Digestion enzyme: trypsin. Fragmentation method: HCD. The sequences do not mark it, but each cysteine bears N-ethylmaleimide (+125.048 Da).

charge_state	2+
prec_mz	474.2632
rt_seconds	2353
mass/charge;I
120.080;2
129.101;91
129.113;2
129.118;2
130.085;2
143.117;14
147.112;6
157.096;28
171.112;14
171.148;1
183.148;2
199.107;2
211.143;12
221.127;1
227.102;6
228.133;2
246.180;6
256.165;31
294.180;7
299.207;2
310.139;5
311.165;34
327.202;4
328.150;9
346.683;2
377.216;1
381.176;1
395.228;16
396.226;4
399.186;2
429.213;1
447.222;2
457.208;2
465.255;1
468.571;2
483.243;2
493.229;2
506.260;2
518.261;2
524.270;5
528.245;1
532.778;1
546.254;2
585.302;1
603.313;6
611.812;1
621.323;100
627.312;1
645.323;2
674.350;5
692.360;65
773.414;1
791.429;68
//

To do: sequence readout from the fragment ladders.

The precursor m/z of 474.2632 at charge 2+ translates to a neutral mass of 946.512 Da.

Stepping through the y ions from the C-terminus, beginning from water plus a proton (19.018):
y1 147.112: +128.094 = K
y2 294.180: +147.068 = F
y3 395.228: +101.048 = T
y4 524.270: +129.042 = E
y5 621.323: +97.053 = P
y6 692.360: +71.037 = A
y7 791.429: +99.069 = V
Mass difference, last y ion to MH+: 156.09 = a gap that fits R, or G + V (order open)

Reading the b ions from the N-terminus, with a proton (1.007) as the start:
b? 157.096: +156.089 = a gap that fits R, or G + V (order open)
b? 256.165: +99.069 = V
b? 327.202: +71.037 = A

These singly charged ions give only part of the sequence: [156.089]VAPETFK.

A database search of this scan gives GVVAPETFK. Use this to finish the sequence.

GV accounts for the 156.089 gap (calc. 156.090).
The whole peptide comes to 946.512 Da, against 946.512 measured.

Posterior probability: 99%
Ions assigned: 120.080 [Imm-F], 129.101 [a2], 130.085 [y1-NH3], 143.117 [internal VA-CO], 147.112 [y1], 157.096 [b2], 171.112 [internal VA], 199.107 [internal PE-CO], 227.102 [internal PE], 256.165 [b3], 294.180 [y2], 299.207 [a4], 310.139 [internal PET-H2O], 311.165 [y5^2+], 327.202 [b4], 328.150 [internal PET], 346.683 [y6^2+], 377.216 [y3-H2O], 395.228 [y3], 399.186 [internal APET], 465.255 [precursor-H2O^2+], 506.260 [y4-H2O], 524.270 [y4], 603.313 [y5-H2O], 621.323 [y5], 674.350 [y6-H2O], 692.360 [y6], 773.414 [y7-H2O], 791.429 [y7]